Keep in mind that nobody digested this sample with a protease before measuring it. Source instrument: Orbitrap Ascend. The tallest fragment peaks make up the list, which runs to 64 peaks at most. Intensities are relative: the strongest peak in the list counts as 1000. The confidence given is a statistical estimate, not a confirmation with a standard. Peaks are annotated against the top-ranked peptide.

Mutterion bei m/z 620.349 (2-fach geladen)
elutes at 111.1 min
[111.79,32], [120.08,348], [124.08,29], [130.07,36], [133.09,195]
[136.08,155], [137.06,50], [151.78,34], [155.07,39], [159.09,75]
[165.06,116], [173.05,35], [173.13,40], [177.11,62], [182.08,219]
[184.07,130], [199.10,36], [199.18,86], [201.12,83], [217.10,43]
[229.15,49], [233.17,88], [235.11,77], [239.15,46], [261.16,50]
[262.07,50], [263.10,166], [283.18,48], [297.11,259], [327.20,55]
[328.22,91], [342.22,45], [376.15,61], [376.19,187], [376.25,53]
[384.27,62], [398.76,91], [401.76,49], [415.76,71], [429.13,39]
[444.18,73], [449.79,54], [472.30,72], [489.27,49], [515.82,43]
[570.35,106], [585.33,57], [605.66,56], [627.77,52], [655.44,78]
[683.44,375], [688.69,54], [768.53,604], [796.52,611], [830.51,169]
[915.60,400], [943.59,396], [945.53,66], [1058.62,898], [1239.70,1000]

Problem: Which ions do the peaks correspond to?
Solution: prec at 1239.70; b8 at 1058.62; b6 at 796.52; a6 at 768.53; a7 at 915.60; b7 at 943.59; b5 at 683.44; Imm-F at 120.08; y2 at 297.11; y1 at 182.08; internal LFD at 376.19; internal FD at 263.10; Imm-Y at 136.08; b4 at 570.35; b6^2+ at 398.76; internal LF-28 at 233.17; a5 at 655.44; internal FD-28 at 235.11; Imm-W at 159.09; y3 at 444.18; b7^2+ at 472.30; b3 at 384.27; internal LF at 261.16; internal LLFD at 489.27; b5^2+ at 342.22

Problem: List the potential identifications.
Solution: RKVWLLFDY
Probability: 99%

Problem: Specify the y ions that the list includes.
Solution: y1, y2 and y3.

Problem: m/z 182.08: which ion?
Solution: m/z 182.08 is identified as y1, representing the last residue (Y), charge 1+.

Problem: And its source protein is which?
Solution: Cyclin-dependent kinase 8 (CDK8, P49336), residues 91 to 99; the same sequence is also encoded elsewhere (other genes: 1).

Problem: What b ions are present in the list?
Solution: b3, b4, b5, b6, b7 and b8.